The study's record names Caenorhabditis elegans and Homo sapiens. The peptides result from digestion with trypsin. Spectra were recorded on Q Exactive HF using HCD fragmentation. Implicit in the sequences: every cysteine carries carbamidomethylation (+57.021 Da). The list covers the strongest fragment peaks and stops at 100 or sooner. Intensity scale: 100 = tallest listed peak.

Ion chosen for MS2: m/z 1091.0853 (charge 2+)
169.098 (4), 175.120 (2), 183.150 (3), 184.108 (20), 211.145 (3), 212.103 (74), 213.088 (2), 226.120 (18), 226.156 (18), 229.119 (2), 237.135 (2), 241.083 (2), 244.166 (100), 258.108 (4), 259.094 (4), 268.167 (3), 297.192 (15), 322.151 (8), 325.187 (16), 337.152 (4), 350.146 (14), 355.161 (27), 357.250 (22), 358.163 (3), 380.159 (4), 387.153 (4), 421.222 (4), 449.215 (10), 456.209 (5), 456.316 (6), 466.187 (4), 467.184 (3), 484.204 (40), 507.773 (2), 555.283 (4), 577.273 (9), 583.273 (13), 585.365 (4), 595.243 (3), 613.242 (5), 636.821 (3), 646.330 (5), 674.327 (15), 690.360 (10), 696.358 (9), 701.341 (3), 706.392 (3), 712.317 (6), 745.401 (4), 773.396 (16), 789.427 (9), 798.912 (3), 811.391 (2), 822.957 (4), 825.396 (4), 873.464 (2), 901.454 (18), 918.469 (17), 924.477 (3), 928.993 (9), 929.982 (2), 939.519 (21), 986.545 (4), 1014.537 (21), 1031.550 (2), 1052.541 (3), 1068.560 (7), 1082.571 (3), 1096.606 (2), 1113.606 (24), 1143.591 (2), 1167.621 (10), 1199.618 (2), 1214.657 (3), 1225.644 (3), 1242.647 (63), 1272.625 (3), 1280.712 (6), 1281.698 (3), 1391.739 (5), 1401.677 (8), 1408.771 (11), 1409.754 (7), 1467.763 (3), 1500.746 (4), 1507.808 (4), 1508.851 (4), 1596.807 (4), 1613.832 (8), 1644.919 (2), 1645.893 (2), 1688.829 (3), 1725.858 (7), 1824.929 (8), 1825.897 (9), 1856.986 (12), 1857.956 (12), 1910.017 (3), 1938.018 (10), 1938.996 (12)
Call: (+26)-NALPDHVQIVEPQEEVLPK
Estimated probability: 75%
Measured neutral mass: 2180.156 Da
Peak labels: y2 +PK 244.166 | y3 +L 357.250 | y4 +V 456.316 | y5 +E 585.365 | y8 +PQE 939.519 | y9 +E 1068.560 | y10 +V 1167.621 | y11 +I 1280.712 | y12 +Q 1408.771 | y14 +HV 1644.919 | y14^2 822.957 | y16 +PD 1856.986 | y16^2 928.993 | b2 +(+26)-NA 212.103 | b3 +L 325.187 | b6 +PDH 674.327 | b7 +V 773.396 | b8 +Q 901.454 | b9 +I 1014.537 | b9^2 507.773 | b10 +V 1113.606 | b11 +E 1242.647 | b13 +PQ 1467.763 | b14 +E 1596.807 | b14^2 798.912 | b15 +E 1725.858 | b16 +V 1824.929 | b17 +L 1938.018 | y2-H2O 226.156 | y12-NH3 1391.739 | a2 184.108 | a3 297.192 | a6 646.330 | a7 745.401 | a8 873.464 | a9 986.545 | a11 1214.657 | a17 1910.017 | precursor-NH3^2 1082.571 | int LP-CO 183.150 | int LP 211.145 | int PD 213.088 | int PQ 226.120 | int VE 229.119 | int HV 237.135 | int EE-H2O 241.083 | int QE 258.108 | int EE 259.094 | int EPQ-H2O 337.152 | int PDH 350.146 | int EPQ 355.161 | int EEV 358.163 | int QEE 387.153 | int PDHV 449.215 | int EPQE 484.204 | int PDHVQ 577.273 | int PQEEV 583.273 | int PDHVQI 690.360 | int PQEEVL 696.358